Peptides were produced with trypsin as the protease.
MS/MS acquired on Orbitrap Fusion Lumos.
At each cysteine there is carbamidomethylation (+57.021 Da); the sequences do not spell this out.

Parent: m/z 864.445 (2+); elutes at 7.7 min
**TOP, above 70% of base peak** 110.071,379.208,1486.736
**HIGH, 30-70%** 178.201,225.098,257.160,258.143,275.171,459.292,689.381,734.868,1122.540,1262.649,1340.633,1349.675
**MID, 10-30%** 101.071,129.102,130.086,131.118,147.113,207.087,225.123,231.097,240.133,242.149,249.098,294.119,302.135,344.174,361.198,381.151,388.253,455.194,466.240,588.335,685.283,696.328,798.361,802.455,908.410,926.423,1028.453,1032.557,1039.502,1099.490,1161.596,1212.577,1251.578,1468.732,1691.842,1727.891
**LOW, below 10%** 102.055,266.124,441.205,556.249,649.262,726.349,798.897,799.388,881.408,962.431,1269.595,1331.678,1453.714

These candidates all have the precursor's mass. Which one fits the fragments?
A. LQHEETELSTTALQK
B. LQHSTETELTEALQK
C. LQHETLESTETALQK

LQHSTETELTEALQK, candidate B. For the b and y ions, the match counts are 11 for A, 20 for B and 13 for C.

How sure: almost certain
Fragment ions:
101.071 Q immonium
102.055 E immonium
110.071 H immonium
129.102 y1-18
130.086 y1-17
147.113 y1
207.087 int(HS-18)
225.098 int(HS)
225.123 b2-17
231.097 int(TE)
242.149 b2
257.160 y2-18
258.143 y2-17
266.124 int(QH)
275.171 y2
302.135 int(TEA)
361.198 b3-18
379.208 b3
388.253 y3
459.292 y4
466.240 b4
588.335 y5
689.381 y6
696.328 b6
734.868 y13-18(2+)
798.897 y14-18(2+)
799.388 y14-17(2+)
908.410 b8-18
926.423 b8
1032.557 y9
1039.502 b9
1122.540 b10-18
1161.596 y10
1251.578 b11-18
1262.649 y11
1269.595 b11
1331.678 y12-18
1340.633 b12
1349.675 y12
1453.714 b13
1468.732 y13-18
1486.736 y13